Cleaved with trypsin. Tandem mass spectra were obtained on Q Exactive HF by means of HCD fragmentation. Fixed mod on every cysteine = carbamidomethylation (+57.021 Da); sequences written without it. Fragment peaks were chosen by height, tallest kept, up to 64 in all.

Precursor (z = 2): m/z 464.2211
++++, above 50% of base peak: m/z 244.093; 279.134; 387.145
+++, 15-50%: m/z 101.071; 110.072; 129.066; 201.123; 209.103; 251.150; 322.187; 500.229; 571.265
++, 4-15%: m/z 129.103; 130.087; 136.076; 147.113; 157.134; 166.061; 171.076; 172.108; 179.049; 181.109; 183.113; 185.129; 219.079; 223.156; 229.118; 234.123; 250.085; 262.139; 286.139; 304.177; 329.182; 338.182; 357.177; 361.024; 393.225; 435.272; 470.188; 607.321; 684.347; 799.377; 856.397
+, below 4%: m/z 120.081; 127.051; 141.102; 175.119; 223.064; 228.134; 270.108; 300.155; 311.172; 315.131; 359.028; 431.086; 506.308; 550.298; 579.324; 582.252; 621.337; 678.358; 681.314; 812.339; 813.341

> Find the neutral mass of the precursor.
That works out to 926.428 Da: (m/z − 1.00728) × 2.

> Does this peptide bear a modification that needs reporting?
Negative.

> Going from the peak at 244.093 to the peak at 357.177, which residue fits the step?
The interval measures 113.084 and matches leucine or isoleucine (L/I), residue mass 113.084.

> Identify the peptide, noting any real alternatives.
{"AGDLALHAC": 0.99}

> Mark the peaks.
a2: 101.071
immonium H: 110.072
b2: 129.066
internal LA-CO: 157.134
y1: 179.049
internal HA-CO: 181.109
internal LA: 185.129
internal DL-CO: 201.123
internal HA: 209.103
internal LH-CO: 223.156
internal DL: 229.118
b3: 244.093
y2: 250.085
internal LH: 251.150
y5++: 286.139
internal DLA: 300.155
internal ALH: 322.187
a4: 329.182
b4: 357.177
y3: 387.145
internal ALHA: 393.225
internal LALH: 435.272
y4: 500.229
y5: 571.265
b7: 678.358
y6: 684.347
y7: 799.377
y8: 856.397

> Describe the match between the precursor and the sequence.
The calculated m/z comes out at 464.2213, for an error of -0.4 ppm.

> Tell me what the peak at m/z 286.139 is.
The signal at m/z 286.139 is annotated y5++: the last 5 residues (ALHAC), charge 2+.